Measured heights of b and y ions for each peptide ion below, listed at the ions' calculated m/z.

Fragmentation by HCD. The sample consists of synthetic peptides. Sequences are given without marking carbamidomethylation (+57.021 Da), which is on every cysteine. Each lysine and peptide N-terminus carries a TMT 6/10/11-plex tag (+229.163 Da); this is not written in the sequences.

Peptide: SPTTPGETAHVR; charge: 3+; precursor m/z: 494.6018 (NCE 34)
MZ=175.119|INT=12 "y1"
MZ=206.127|INT=6 "y3²⁺"
MZ=241.645|INT=3 "y4²⁺"
MZ=274.187|INT=9 "y2"
MZ=292.169|INT=7 "y5²⁺"
MZ=317.202|INT=35 "b1"
MZ=356.690|INT=3 "y6²⁺"
MZ=385.201|INT=5 "y7²⁺"
MZ=411.246|INT=19 "y3"
MZ=433.728|INT=100 "y8²⁺"
MZ=482.283|INT=22 "y4"
MZ=484.251|INT=4 "y9²⁺"
MZ=515.303|INT=51 "b3"
MZ=583.331|INT=39 "y5"
MZ=616.350|INT=74 "b4"
MZ=712.374|INT=16 "y6"
MZ=769.395|INT=54 "y7"
MZ=866.448|INT=50 "y8"
MZ=899.467|INT=3 "b7"
MZ=967.496|INT=1 "y9"

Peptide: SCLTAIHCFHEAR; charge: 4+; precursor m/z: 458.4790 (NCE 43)
MZ=175.119|INT=35 "y1"
MZ=246.156|INT=46 "y2"
MZ=256.632|INT=7 "y4²⁺"
MZ=317.202|INT=43 "b1"
MZ=319.477|INT=5 "y7³⁺"
MZ=330.167|INT=1 "y5²⁺"
MZ=375.199|INT=17 "y3"
MZ=410.182|INT=5 "y6²⁺"
MZ=452.228|INT=2 "y11³⁺"
MZ=477.233|INT=100 "b2"
MZ=478.711|INT=20 "y7²⁺"
MZ=512.258|INT=19 "y4"
MZ=590.317|INT=14 "b3"
MZ=659.326|INT=24 "y5"
MZ=660.326|INT=7 "b9²⁺"
MZ=691.365|INT=7 "b4"
MZ=762.402|INT=4 "b5"
MZ=819.357|INT=35 "y6"
MZ=875.486|INT=1 "b6"
MZ=956.416|INT=7 "y7"

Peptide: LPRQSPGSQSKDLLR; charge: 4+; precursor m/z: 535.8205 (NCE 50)
MZ=175.119|INT=95 "y1"
MZ=288.203|INT=9 "y2"
MZ=298.708|INT=20 "b3²⁺"
MZ=343.254|INT=100 "b1"
MZ=362.737|INT=4 "b4²⁺"
MZ=401.287|INT=55 "y3"
MZ=406.253|INT=11 "b5²⁺"
MZ=440.307|INT=3 "b2"
MZ=454.779|INT=1 "b6²⁺"
MZ=480.806|INT=2 "y6²⁺"
MZ=483.290|INT=10 "b7²⁺"
MZ=516.314|INT=8 "y4"
MZ=526.806|INT=6 "b8²⁺"
MZ=542.323|INT=2 "b11³⁺"
MZ=544.835|INT=1 "y7²⁺"
MZ=580.665|INT=9 "b12³⁺"
MZ=588.351|INT=2 "y8²⁺"
MZ=590.835|INT=4 "b9²⁺"
MZ=596.408|INT=10 "b3"
MZ=616.862|INT=5 "y9²⁺"
MZ=634.351|INT=4 "b10²⁺"
MZ=665.388|INT=5 "y10²⁺"
MZ=708.904|INT=1 "y11²⁺"
MZ=1267.696|INT=1 "b10"

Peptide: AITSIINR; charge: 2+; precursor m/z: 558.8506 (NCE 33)
MZ=175.119|INT=100 "y1"
MZ=289.162|INT=10 "y2"
MZ=301.207|INT=59 "b1"
MZ=402.246|INT=7 "y3"
MZ=414.291|INT=30 "b2"
MZ=515.339|INT=19 "b3"
MZ=602.371|INT=55 "b4"
MZ=703.410|INT=30 "y6"
MZ=715.455|INT=62 "b5"
MZ=816.494|INT=27 "y7"
MZ=828.539|INT=32 "b6"
MZ=942.582|INT=23 "b7"

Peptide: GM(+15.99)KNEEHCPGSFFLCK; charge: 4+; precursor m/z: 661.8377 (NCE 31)
MZ=268.657|INT=12 "y2²⁺"
MZ=325.199|INT=6 "y3²⁺"
MZ=376.276|INT=84 "y1"
MZ=434.227|INT=10 "b2"
MZ=487.572|INT=25 "b8³⁺"
MZ=517.789|INT=7 "b5²⁺"
MZ=536.306|INT=100 "y2"
MZ=538.930|INT=17 "b10³⁺"
MZ=567.941|INT=21 "b11³⁺"
MZ=582.310|INT=14 "b6²⁺"
MZ=592.820|INT=20 "y8²⁺"
MZ=616.964|INT=23 "b12³⁺"
MZ=649.390|INT=66 "y3"
MZ=650.840|INT=35 "b7²⁺"
MZ=665.987|INT=23 "b13³⁺"
MZ=672.836|INT=6 "y9²⁺"
MZ=730.855|INT=40 "b8²⁺"
MZ=796.459|INT=41 "y4"
MZ=807.892|INT=11 "b10²⁺"
MZ=851.408|INT=9 "b11²⁺"
MZ=924.942|INT=13 "b12²⁺"
MZ=943.527|INT=16 "y5"
MZ=998.477|INT=11 "b13²⁺"
MZ=1030.559|INT=10 "y6"
MZ=1087.581|INT=7 "y7"
MZ=1184.634|INT=21 "y8"

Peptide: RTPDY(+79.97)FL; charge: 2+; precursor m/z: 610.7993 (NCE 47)
MZ=132.102|INT=5 "y1"
MZ=279.170|INT=3 "y2"
MZ=350.203|INT=100 "b4²⁺"
MZ=386.271|INT=7 "b1"
MZ=471.718|INT=5 "b5²⁺"
MZ=487.319|INT=2 "b2"
MZ=584.372|INT=2 "b3"
MZ=699.399|INT=11 "b4"

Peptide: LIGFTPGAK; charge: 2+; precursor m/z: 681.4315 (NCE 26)
MZ=343.254|INT=68 "b1"
MZ=376.276|INT=15 "y1"
MZ=447.313|INT=3 "y2"
MZ=456.338|INT=54 "b2"
MZ=504.334|INT=3 "y3"
MZ=510.308|INT=2 "y8²⁺"
MZ=513.360|INT=18 "b3"
MZ=601.387|INT=100 "y4"
MZ=660.428|INT=32 "b4"
MZ=702.435|INT=33 "y5"
MZ=761.476|INT=61 "b5"
MZ=849.503|INT=13 "y6"
MZ=906.525|INT=61 "y7"
MZ=915.550|INT=3 "b7"
MZ=986.587|INT=7 "b8"
MZ=1019.609|INT=50 "y8"

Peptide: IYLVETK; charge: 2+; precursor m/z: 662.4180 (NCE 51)
MZ=343.254|INT=100 "b1"
MZ=376.276|INT=24 "y1"
MZ=477.323|INT=19 "y2"
MZ=506.318|INT=76 "b2"
MZ=606.366|INT=8 "y3"
MZ=619.402|INT=23 "b3"
MZ=705.434|INT=4 "y4"
MZ=718.470|INT=4 "b4"
MZ=818.518|INT=2 "y5"
MZ=981.582|INT=1 "y6"

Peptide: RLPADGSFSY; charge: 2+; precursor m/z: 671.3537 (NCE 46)
MZ=182.081|INT=100 "y1"
MZ=269.113|INT=29 "y2"
MZ=391.740|INT=78 "b5²⁺"
MZ=420.250|INT=13 "b6²⁺"
MZ=463.766|INT=10 "b7²⁺"
MZ=499.355|INT=22 "b2"
MZ=667.445|INT=10 "b4"
MZ=782.472|INT=65 "b5"
MZ=839.494|INT=18 "b6"
MZ=926.526|INT=15 "b7"

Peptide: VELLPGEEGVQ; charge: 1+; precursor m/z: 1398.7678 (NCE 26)
MZ=329.239|INT=3 "b1"
MZ=458.281|INT=7 "b2"
MZ=571.365|INT=25 "b3"
MZ=684.449|INT=100 "b4"
MZ=715.326|INT=36 "y7"
MZ=781.502|INT=3 "b5"
MZ=828.410|INT=6 "y8"
MZ=838.524|INT=3 "b6"
MZ=967.566|INT=14 "b7"
MZ=1070.536|INT=2 "y10"
MZ=1096.609|INT=18 "b8"
MZ=1153.630|INT=7 "b9"
MZ=1252.699|INT=24 "b10"

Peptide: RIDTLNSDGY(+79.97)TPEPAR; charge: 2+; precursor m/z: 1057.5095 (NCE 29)
MZ=175.119|INT=22 "y1"
MZ=343.209|INT=100 "y3"
MZ=386.271|INT=25 "b1"
MZ=472.251|INT=1 "y4"
MZ=499.355|INT=10 "b2"
MZ=569.304|INT=24 "y5"
MZ=572.812|INT=2 "b8²⁺"
MZ=614.382|INT=80 "b3"
MZ=670.352|INT=8 "y6"
MZ=715.430|INT=4 "b4"
MZ=828.514|INT=7 "b5"
MZ=886.409|INT=4 "b13²⁺"
MZ=934.935|INT=1 "b14²⁺"
MZ=942.557|INT=8 "b6"
MZ=970.403|INT=92 "y8"
MZ=1029.589|INT=3 "b7"
MZ=1085.430|INT=3 "y9"
MZ=1144.616|INT=61 "b8"
MZ=1172.462|INT=3 "y10"
MZ=1286.505|INT=3 "y11"
MZ=1444.667|INT=2 "b10"
MZ=1500.637|INT=9 "y13"
MZ=1545.715|INT=2 "b11"
MZ=1615.664|INT=1 "y14"

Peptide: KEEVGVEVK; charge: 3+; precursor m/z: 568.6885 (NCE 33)
MZ=294.218|INT=8 "b1²⁺"
MZ=358.739|INT=22 "b2²⁺"
MZ=376.276|INT=35 "y1"
MZ=423.260|INT=100 "b3²⁺"
MZ=472.794|INT=45 "b4²⁺"
MZ=475.344|INT=38 "y2"
MZ=501.305|INT=65 "b5²⁺"
MZ=550.839|INT=57 "b6²⁺"
MZ=604.387|INT=48 "y3"
MZ=615.361|INT=82 "b7²⁺"
MZ=664.895|INT=25 "b8²⁺"
MZ=703.455|INT=12 "y4"
MZ=760.477|INT=56 "y5"
MZ=845.513|INT=4 "b3"
MZ=859.545|INT=21 "y6"
MZ=944.582|INT=3 "b4"
MZ=988.588|INT=7 "y7"
MZ=1001.603|INT=3 "b5"
MZ=1100.672|INT=3 "b6"
MZ=1117.630|INT=3 "y8"
MZ=1229.714|INT=8 "b7"
MZ=1328.783|INT=4 "b8"

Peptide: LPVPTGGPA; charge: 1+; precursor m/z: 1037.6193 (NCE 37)
MZ=187.108|INT=32 "y2"
MZ=244.129|INT=8 "y3"
MZ=301.151|INT=11 "y4"
MZ=343.254|INT=100 "b1"
MZ=402.198|INT=8 "y5"
MZ=440.307|INT=47 "b2"
MZ=499.251|INT=67 "y6"
MZ=539.375|INT=52 "b3"
MZ=598.320|INT=3 "y7"
MZ=695.372|INT=7 "y8"
MZ=737.476|INT=3 "b5"
MZ=794.497|INT=3 "b6"
MZ=851.519|INT=3 "b7"

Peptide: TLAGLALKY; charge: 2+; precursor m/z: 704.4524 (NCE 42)
MZ=182.081|INT=1 "y1"
MZ=331.218|INT=91 "b1"
MZ=444.302|INT=70 "b2"
MZ=515.339|INT=60 "b3"
MZ=539.339|INT=71 "y2"
MZ=572.361|INT=100 "b4"
MZ=613.915|INT=18 "b8²⁺"
MZ=652.423|INT=46 "y3"
MZ=685.445|INT=90 "b5"
MZ=723.460|INT=47 "y4"
MZ=756.482|INT=99 "b6"
MZ=836.544|INT=13 "y5"
MZ=869.566|INT=36 "b7"
MZ=893.566|INT=36 "y6"
MZ=964.603|INT=30 "y7"
MZ=1077.687|INT=16 "y8"